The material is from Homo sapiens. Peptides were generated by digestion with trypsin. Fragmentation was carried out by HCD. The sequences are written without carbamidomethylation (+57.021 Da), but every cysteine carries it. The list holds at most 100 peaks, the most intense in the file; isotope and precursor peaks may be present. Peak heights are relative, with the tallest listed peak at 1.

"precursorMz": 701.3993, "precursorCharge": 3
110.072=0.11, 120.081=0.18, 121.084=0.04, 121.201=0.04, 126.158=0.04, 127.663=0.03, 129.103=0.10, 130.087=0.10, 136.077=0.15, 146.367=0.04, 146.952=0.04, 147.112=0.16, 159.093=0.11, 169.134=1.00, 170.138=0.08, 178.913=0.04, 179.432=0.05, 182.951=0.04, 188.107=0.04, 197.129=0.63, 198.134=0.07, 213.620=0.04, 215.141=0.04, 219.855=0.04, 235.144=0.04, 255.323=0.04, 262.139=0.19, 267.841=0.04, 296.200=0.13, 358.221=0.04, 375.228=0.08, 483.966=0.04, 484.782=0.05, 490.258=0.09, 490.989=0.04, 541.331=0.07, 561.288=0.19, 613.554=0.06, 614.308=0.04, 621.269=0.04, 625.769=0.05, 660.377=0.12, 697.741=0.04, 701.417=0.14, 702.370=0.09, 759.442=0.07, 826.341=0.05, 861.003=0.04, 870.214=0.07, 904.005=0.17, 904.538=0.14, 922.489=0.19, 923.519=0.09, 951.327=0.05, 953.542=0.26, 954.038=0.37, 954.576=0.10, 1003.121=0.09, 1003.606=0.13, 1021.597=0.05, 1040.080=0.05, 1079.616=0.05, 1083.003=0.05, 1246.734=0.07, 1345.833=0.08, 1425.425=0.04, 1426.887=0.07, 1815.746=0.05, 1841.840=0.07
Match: PVVSISRTQLVYVVADLDK [99%]
Matched intensity: 57%; Cleavages seen: 11 of 18; Taxon: Homo sapiens; Residues the ladder does not order: P1-V2, S4-Q9
Fragment matches:
  129.103 y1-18
  130.087 y1-17
  136.077 immonium Y
  147.112 y1
  169.134 a2
  170.138 a2 isotope
  197.129 b2
  198.134 b2 isotope
  262.139 y2
  296.200 b3
  375.228 y3
  484.782 b9^2+
  490.258 y4
  541.331 b10^2+
  561.288 y5
  759.442 y7
  904.005 y16^2+
  922.489 y8
  953.542 y17^2+
  954.038 y17^2+ isotope